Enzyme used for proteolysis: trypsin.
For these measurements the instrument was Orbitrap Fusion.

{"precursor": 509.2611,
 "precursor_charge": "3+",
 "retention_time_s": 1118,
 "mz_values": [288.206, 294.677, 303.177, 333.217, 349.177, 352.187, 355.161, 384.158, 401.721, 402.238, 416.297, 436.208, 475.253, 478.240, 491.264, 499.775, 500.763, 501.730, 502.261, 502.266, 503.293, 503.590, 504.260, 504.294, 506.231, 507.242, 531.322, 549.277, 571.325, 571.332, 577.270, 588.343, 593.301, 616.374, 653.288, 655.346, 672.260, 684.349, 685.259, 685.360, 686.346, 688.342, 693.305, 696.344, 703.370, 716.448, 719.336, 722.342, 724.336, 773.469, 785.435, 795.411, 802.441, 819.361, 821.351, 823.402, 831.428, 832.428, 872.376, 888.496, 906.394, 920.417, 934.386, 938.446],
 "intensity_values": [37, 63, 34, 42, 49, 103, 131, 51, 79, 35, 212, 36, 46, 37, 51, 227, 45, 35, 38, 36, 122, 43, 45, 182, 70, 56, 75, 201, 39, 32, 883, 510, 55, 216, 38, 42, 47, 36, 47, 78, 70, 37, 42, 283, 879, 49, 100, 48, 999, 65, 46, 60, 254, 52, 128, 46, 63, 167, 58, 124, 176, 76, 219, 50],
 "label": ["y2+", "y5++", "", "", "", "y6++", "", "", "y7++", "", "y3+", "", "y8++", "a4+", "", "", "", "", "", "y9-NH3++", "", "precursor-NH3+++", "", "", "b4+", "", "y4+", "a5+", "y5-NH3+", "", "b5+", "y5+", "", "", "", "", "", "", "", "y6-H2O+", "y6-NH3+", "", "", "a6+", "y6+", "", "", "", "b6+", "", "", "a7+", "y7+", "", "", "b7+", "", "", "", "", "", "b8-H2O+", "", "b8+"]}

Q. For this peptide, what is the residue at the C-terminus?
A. Arginine, symbol R.

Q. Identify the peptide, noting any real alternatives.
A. YRDAAFVDGDKIR
Posterior probability: 0.99